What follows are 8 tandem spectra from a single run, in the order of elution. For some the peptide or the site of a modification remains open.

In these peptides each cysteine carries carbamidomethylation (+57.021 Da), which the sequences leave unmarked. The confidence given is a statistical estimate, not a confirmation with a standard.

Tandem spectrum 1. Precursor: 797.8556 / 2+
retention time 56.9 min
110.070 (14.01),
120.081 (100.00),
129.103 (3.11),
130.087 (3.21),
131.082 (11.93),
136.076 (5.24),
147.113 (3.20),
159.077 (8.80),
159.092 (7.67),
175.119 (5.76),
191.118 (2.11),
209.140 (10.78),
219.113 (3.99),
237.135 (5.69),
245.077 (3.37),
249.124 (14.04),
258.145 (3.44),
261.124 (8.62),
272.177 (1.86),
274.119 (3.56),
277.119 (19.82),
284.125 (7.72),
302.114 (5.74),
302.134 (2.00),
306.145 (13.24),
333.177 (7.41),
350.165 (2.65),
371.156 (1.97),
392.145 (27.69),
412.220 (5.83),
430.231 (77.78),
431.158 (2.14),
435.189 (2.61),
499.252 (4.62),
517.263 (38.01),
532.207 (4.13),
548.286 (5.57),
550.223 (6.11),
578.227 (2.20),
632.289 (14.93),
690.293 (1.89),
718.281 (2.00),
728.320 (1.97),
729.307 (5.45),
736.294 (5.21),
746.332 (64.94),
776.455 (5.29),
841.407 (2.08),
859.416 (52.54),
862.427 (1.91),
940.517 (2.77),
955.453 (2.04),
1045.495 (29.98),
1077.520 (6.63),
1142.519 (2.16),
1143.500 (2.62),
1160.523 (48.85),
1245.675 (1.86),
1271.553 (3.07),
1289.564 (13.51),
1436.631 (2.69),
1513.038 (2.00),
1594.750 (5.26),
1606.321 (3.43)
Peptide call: SAFEDWINDSPGEK, almost certain
Modifications: none; Order not fixed by the main ion series: S1-A2, G12-E13
Labelled peaks: 120.08 [imm(F)]; 129.10 [y1-18]; 130.09 [y1-17]; 131.08 [a2]; 147.11 [y1]; 159.08 [b2]; 159.09 [imm(W)]; 191.12 [internal-AF-28]; 219.11 [internal-AF]; 245.08 [internal-ED]; 249.12 [internal-FE-28]; 258.15 [y2-18]; 274.12 [internal-DW-28]; 277.12 [internal-FE]; 284.13 [internal-PGE]; 302.11 [internal-DW]; 306.15 [b3]; 333.18 [y3]; 371.16 [internal-SPGE]; 392.15 [internal-FED]; 412.22 [y4-18]; 430.23 [y4]; 431.16 [internal-EDW]; 435.19 [b4]; 499.25 [y5-18]; 517.26 [y5]; 532.21 [b5-18]; 578.23 [internal-FEDW]; 632.29 [y6]; 718.28 [b6-18]; 728.32 [y7-18]; 729.31 [y7-17]; 736.29 [b6]; 746.33 [y7]; 841.41 [y8-18]; 859.42 [y8]; 1045.50 [y9]; 1142.52 [y10-18]; 1143.50 [y10-17]; 1160.52 [y10]; 1271.55 [y11-18]; 1289.56 [y11]; 1436.63 [y12]

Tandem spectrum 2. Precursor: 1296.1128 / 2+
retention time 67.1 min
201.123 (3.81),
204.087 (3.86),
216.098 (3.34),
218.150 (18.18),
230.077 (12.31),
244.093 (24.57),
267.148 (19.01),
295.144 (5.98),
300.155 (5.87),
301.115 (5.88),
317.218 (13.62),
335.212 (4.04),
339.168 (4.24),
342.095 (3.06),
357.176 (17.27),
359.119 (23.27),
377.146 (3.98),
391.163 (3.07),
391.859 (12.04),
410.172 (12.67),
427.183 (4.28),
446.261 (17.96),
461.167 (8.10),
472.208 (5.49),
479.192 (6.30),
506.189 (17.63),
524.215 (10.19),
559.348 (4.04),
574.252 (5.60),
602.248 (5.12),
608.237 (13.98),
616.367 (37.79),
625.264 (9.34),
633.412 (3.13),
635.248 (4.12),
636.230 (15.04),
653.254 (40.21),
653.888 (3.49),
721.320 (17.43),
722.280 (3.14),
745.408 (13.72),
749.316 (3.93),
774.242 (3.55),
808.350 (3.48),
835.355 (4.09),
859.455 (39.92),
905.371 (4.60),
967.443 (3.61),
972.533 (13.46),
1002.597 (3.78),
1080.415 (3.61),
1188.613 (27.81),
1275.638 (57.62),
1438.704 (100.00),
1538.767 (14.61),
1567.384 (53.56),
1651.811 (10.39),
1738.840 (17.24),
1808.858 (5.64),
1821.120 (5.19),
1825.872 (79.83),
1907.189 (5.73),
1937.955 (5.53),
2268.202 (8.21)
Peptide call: FFDNEISSNVYSSEINEGLEVAK, almost certain
Modifications: none; Order not fixed by the main ion series: N9-V10, S13-E14, A22-K23
Labelled peaks: 201.12 [y2-17]; 216.10 [internal-NE-28]; 218.15 [y2]; 230.08 [internal-DN]; 244.09 [internal-NE]; 267.15 [a2]; 295.14 [b2]; 300.16 [internal-EGL]; 301.12 [internal-NEG]; 317.22 [y3]; 339.17 [internal-NEI-18]; 357.18 [internal-NEI]; 359.12 [internal-DNE]; 377.15 [internal-FDN]; 410.17 [b3]; 446.26 [y4]; 506.19 [internal-FDNE]; 524.22 [b4]; 559.35 [y5]; 616.37 [y6]; 625.26 [a5]; 635.25 [b5-18]; 636.23 [b5-17]; 653.25 [b5]; 745.41 [y7]; 749.32 [b6-17]; 835.36 [b7-18]; 859.46 [y8]; 972.53 [y9]; 1188.61 [y11]; 1275.64 [y12]; 1438.70 [y13]; 1651.81 [y15]; 1738.84 [y16]; 1808.86 [y17-17]; 1825.87 [y17]

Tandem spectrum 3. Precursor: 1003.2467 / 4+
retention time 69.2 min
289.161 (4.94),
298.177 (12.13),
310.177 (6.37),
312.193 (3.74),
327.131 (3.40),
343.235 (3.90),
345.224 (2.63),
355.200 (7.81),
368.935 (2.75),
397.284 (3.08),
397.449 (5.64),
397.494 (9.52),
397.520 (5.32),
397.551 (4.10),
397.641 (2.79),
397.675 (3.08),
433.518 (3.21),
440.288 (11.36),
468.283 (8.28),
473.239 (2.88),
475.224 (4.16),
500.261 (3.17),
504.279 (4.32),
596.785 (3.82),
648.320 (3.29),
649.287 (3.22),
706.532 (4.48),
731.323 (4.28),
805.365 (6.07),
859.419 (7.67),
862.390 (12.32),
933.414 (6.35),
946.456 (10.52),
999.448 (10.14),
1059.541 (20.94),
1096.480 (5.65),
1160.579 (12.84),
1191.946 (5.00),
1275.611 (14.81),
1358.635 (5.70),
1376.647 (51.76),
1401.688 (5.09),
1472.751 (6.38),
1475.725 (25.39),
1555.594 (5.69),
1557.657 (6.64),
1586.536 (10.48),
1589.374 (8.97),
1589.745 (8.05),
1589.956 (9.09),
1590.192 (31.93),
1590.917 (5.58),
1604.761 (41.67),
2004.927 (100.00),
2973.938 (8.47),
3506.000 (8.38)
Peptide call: TLPISGLPNDHQNVQYLEDGTIEVTDTLSKEEYYK, highly likely
Modifications: none; Order not fixed by the main ion series: T1-P3, I4-I22, Y34-K35
Labelled peaks: 298.18 [internal-PIS]; 310.18 [y2]; 312.19 [b3]; 327.13 [internal-PND]; 355.20 [internal-PISG]; 468.28 [internal-PISGL]; 473.24 [y3]; 504.28 [internal-VQYL]; 731.32 [y5]; 859.42 [y6]; 946.46 [y7]; 1059.54 [y8]; 1160.58 [y9]; 1275.61 [y10]; 1358.64 [y11-18]; 1376.65 [y11]; 1475.73 [y12]; 1604.76 [y13]

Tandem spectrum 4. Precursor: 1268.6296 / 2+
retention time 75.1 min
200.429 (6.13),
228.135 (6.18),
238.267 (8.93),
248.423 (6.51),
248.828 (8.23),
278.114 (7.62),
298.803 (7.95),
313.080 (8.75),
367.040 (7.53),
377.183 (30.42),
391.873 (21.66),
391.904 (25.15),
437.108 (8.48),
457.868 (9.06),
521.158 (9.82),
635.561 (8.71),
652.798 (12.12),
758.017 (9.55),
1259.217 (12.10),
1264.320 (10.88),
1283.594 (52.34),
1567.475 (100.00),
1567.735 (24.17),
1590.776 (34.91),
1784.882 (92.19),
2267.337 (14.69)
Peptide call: NYVFDIPPPPIPPTEMYSPYAK, about even
Labelled peaks: 278.11 [b2]; 377.18 [b3]; 1283.59 [y11]; 1590.78 [y14]; 1784.88 [y16]

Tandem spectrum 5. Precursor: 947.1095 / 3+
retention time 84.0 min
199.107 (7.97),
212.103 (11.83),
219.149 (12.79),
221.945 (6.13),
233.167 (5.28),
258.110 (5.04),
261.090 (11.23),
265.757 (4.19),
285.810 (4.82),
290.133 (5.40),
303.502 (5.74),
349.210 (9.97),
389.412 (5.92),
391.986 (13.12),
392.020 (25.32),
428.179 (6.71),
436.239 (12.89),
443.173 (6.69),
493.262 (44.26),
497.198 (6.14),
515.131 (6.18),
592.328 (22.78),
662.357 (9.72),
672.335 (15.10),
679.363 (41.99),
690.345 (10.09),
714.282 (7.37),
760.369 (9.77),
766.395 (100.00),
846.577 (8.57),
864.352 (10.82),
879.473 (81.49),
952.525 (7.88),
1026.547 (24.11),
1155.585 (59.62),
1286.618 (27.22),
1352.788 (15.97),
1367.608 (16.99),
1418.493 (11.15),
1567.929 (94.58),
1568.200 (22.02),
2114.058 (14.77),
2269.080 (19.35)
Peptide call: FVGTDGISPNSEYWMEFLSSVGSTTK, highly likely
Modifications: none; Order not fixed by the main ion series: F1-I7, S8-Y13, T24-K26
Labelled peaks: 212.10 [internal-PN]; 219.15 [a2]; 261.09 [internal-ME]; 290.13 [internal-STT]; 349.21 [y3]; 428.18 [internal-PNSE]; 436.24 [y4]; 493.26 [y5]; 592.33 [y6]; 672.34 [b7-18]; 679.36 [y7]; 690.35 [b7]; 766.40 [y8]; 879.47 [y9]; 1026.55 [y10]; 1155.59 [y11]; 1286.62 [y12]; 1367.61 [b13]

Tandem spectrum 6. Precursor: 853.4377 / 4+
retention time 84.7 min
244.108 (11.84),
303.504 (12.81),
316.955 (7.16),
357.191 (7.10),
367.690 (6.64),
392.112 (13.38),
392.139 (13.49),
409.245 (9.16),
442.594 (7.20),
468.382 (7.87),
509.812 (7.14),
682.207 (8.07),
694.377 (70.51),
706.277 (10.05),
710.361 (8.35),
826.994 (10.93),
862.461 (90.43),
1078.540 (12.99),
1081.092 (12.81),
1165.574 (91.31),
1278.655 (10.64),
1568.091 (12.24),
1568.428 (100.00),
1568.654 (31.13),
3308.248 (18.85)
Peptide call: SSKFFNHLSAVAESVTALGWLSDTPAPSTYVK, about even
Labelled peaks: 244.11 [internal-GW]; 357.19 [internal-LGW]; 409.25 [y3]; 694.38 [y6]; 862.46 [y8]; 1078.54 [y10]; 1165.57 [y11]; 1278.66 [y12]

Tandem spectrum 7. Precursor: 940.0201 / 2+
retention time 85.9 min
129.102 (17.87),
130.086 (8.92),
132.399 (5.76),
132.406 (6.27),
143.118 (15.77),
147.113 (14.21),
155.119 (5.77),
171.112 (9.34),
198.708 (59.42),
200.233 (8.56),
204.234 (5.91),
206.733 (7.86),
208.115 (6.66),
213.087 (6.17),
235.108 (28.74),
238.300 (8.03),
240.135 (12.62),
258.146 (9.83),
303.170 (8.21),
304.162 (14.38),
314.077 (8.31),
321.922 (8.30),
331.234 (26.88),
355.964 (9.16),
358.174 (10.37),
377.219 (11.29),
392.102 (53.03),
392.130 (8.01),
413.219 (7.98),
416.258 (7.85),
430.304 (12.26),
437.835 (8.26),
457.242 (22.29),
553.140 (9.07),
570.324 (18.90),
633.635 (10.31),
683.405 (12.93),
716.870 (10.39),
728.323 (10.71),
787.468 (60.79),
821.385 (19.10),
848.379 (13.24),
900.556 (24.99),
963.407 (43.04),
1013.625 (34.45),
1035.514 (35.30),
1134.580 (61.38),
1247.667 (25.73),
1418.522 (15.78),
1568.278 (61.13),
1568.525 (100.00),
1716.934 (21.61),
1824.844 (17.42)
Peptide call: GLSFAENFLLSGAAAVIAK, highly likely
Modifications: none; Order not fixed by the main ion series: G1-L2, F4-F8, S11-A15, I17-A18
Labelled peaks: 129.10 [y1-18]; 130.09 [y1-17]; 143.12 [a2]; 147.11 [y1]; 171.11 [b2]; 240.14 [b3-18]; 258.15 [b3]; 331.23 [y3]; 430.30 [y4]; 683.41 [y8-17]; 787.47 [y9]; 900.56 [y10]; 1013.63 [y11]
Likely also present: GESDNMIVTILSAMDER (2+), giving 304.16 [y2]; 821.39 [y7]; 1035.51 [y9]; 1134.58 [y10]; 1247.67 [y11]

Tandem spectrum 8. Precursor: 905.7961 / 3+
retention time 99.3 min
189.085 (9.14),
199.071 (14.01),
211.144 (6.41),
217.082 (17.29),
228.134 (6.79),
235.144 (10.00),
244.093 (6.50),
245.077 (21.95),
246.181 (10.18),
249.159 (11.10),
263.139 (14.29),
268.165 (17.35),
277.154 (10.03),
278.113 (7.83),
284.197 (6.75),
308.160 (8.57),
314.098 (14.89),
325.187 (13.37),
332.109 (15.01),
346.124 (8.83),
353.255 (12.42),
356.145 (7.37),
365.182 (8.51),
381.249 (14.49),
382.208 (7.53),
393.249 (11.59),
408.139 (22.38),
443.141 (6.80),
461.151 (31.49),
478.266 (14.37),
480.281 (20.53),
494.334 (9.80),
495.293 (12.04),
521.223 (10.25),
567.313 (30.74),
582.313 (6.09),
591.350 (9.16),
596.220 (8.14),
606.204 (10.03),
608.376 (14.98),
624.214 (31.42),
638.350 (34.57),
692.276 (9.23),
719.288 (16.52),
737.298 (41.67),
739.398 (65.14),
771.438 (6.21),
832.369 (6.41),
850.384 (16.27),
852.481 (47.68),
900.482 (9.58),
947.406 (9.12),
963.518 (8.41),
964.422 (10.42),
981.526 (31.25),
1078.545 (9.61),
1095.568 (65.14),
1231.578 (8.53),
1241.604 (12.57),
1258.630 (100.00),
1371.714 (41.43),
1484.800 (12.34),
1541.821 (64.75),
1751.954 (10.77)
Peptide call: DTDEYLINPIGLLYNELTASSFVK, almost certain
Modifications: none; Order not fixed by the main ion series: D1-T2, P9-I10, V23-K24
Labelled peaks: 189.09 [a2]; 199.07 [b2-18]; 211.14 [internal-PI]; 217.08 [b2]; 228.13 [internal-IN]; 244.09 [internal-NE]; 245.08 [internal-DE]; 246.18 [y2]; 249.16 [internal-YL-28]; 268.17 [internal-PIG]; 277.15 [internal-YL]; 278.11 [internal-YN]; 284.20 [internal-IGL]; 314.10 [b3-18]; 325.19 [internal-INP]; 332.11 [b3]; 346.12 [internal-TDE]; 381.25 [internal-PIGL]; 382.21 [internal-NPIG]; 393.25 [y3]; 408.14 [internal-DEY]; 443.14 [b4-18]; 461.15 [b4]; 480.28 [y4]; 494.33 [internal-PIGLL]; 521.22 [internal-DEYL]; 567.31 [y5]; 596.22 [a5]; 606.20 [b5-18]; 624.21 [b5]; 638.35 [y6]; 719.29 [b6-18]; 737.30 [b6]; 739.40 [y7]; 832.37 [b7-18]; 850.38 [b7]; 852.48 [y8]; 947.41 [b8-17]; 963.52 [y9-18]; 964.42 [b8]; 981.53 [y9]; 1078.55 [y10-17]; 1095.57 [y10]; 1231.58 [b11]; 1241.60 [y11-17]; 1258.63 [y11]; 1371.71 [y12]; 1484.80 [y13]; 1541.82 [y14]; 1751.95 [y16]

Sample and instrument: The material is from Schistosoma mansoni. Sample details: material: esophageal fragment; time: adult, 45 days after mouse infection. Cleaved with trypsin.